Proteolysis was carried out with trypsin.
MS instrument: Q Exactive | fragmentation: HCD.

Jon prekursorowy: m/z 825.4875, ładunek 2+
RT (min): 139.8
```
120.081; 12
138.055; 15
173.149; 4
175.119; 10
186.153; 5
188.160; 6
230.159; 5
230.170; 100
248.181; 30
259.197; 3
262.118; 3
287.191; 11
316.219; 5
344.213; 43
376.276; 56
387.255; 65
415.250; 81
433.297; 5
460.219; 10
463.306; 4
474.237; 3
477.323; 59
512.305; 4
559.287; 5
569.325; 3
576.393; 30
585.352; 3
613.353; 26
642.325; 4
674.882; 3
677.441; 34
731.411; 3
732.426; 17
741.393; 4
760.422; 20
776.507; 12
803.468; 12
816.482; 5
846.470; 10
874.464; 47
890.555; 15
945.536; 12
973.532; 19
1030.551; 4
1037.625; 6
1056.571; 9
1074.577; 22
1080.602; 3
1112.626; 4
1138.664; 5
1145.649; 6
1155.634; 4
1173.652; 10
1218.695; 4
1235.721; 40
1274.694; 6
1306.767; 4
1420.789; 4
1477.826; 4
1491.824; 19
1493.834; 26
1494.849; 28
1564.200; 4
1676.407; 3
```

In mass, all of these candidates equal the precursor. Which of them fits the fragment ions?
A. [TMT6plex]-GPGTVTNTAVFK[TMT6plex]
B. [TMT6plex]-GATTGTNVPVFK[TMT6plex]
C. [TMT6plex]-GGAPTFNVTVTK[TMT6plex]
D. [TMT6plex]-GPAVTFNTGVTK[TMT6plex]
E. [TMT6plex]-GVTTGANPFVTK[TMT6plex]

Answer: C
In terms of matched b and y ions, the counts are 3 for A, 3 for B, 21 for C, 7 for D and 7 for E.

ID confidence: high, 99%
Labelled peaks:
230.170	cleaved tag
415.250	b3
387.255	a3
477.323	y2
376.276	y1
874.464	b7
344.213	b2
1235.721	y9
677.441	y4
576.393	y3
613.353	b5
1074.577	b9
760.422	b6
973.532	b8
732.426	a6
890.555	y6
945.536	a8
776.507	y5
120.081	F immonium
287.191	b1
460.219	int. PTFN
846.470	a7
1173.652	b10
1056.571	b9-H2O
1145.649	a10
1037.625	y7
1274.694	b11
316.219	a2
816.482	precursor-H2O++
1138.664	y8
559.287	int. PTFNV
1155.634	b10-H2O
1218.695	y9-NH3
1306.767	y10
512.305	b4
259.197	a1
262.118	int. FN